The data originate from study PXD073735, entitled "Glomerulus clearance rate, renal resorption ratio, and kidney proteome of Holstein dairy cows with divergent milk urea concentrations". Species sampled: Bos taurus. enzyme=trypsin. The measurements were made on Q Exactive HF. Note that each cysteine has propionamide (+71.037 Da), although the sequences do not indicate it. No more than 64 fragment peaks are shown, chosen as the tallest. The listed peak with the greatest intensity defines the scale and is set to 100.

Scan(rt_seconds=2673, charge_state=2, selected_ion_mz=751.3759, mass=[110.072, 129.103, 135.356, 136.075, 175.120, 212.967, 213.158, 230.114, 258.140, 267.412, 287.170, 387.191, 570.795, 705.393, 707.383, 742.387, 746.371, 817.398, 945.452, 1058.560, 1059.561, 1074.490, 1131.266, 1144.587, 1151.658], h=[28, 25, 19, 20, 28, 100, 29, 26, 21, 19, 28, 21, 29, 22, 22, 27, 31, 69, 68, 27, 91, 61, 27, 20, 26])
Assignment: LGSGLEQANAMASPR [0.90]
Formula: C61H104N20O22S | Precursor mass error: +1.2 ppm | Explained intensity: 31% | Observed mass: 1500.737 Da | Specificity: one end was not made by the enzyme | Residues whose order the peaks leave open: L1-S3, G4-L5, N9-P14
Peak labels:
817.398: y8
945.452: y9
1074.490: y10
746.371: y7
175.120: y1
258.140: b3